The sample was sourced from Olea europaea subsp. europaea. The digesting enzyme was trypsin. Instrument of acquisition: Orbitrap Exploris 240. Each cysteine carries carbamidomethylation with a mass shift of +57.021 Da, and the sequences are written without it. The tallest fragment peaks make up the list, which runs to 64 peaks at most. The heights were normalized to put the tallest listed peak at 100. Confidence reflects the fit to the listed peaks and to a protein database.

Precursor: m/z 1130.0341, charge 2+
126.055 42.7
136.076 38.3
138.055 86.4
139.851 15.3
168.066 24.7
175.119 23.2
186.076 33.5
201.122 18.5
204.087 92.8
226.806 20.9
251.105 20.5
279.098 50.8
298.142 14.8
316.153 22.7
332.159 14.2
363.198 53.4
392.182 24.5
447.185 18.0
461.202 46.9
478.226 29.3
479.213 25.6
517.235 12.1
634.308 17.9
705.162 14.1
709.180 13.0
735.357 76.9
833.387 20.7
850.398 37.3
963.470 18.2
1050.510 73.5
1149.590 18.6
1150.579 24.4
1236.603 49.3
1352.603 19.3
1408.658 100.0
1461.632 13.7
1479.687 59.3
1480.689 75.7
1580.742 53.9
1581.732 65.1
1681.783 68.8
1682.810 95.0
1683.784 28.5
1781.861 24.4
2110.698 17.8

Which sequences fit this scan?
  YDLSVTTAGDSVSLDTGVDTSR, 99%

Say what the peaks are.
136.076 Imm-Y; 175.119 y1; 201.122 int. LS; 251.105 a2; 279.098 b2; 298.142 int. DLS-H2O; 316.153 int. DLS; 363.198 y3; 392.182 b3; 461.202 b4-H2O; 478.226 y4; 479.213 b4; 634.308 y6; 735.357 y7; 850.398 y8; 963.470 y9; 1050.510 y10; 1149.590 y11; 1236.603 y12; 1408.658 y14; 1479.687 y15; 1480.689 y15 M+1; 1580.742 y16; 1581.732 y16 M+1; 1681.783 y17; 1781.861 b18